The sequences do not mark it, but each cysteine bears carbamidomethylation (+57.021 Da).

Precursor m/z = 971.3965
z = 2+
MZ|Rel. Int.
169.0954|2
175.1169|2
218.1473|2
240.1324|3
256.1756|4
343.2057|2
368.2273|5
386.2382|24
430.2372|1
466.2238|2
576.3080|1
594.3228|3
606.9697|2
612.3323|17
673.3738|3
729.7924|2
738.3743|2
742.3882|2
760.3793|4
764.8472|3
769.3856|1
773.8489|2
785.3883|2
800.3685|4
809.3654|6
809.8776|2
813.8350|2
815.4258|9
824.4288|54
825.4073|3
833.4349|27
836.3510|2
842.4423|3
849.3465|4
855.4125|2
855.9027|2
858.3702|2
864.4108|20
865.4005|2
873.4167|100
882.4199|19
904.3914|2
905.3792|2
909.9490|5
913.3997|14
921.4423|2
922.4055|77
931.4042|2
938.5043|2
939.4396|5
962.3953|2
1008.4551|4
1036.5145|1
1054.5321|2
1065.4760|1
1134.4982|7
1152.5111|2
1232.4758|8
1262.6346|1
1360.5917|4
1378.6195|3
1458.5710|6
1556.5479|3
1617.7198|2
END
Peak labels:
m/z 218.1473: y2 +AK
m/z 386.2382: y4 +PA
m/z 612.3323: y6 +PE
m/z 836.3510: y8 +GS[+79.9663]
m/z 256.1756: b2 +RV
m/z 343.2057: b3 +S
m/z 430.2372: b4 +S
m/z 673.3738: b6 +SR
m/z 939.4396: b8 +S[+79.9663]V
m/z 1556.5479: b13
m/z 368.2273: y4-18
m/z 594.3228: y6-18
m/z 738.3743: y8-98
m/z 905.3792: y9-98
m/z 742.3882: b7-98
m/z 1008.4551: b9-98
m/z 1065.4760: b10-98
m/z 1232.4758: b11-98
m/z 1458.5710: b13-98
m/z 729.7924: b13-98^2
m/z 813.8350: b15-98^2
m/z 849.3465: b16-98^2
m/z 922.4055: precursor-98^2
m/z 962.3953: precursor-18^2
m/z 240.1324: internal PAA
m/z 466.2238: internal PEPAA
Call: RVSSSRS[+79.9663]VS[+79.9663]GS[+79.9663]PEPAAK, 55%; RVSSS[+79.9663]RSVS[+79.9663]GS[+79.9663]PEPAAK, 25%; RVSSS[+79.9663]RS[+79.9663]VSGS[+79.9663]PEPAAK, 5%; RVSS[+79.9663]SRSVS[+79.9663]GS[+79.9663]PEPAAK, 5%
Positional isomers that this scan does not fully resolve.
Species: Mus musculus
Precursor neutral mass: 1940.778 Da

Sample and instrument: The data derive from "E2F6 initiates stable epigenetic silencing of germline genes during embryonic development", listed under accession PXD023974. The sample derives from Mus musculus. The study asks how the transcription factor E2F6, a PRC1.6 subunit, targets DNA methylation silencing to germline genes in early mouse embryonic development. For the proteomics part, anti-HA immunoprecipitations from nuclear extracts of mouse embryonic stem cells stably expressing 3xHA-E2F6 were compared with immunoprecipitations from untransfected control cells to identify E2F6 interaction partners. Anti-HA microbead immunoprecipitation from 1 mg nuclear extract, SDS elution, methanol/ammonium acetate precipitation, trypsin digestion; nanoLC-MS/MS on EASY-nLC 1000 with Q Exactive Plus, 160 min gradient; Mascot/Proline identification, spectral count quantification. Sample conditions: strain: E14TG2a embryonic stem cells; material: nuclear extract; genotype: control (no tagged E2F6); treatment: anti-HA immunoprecipitation. Acquisition was done on Q Exactive Plus.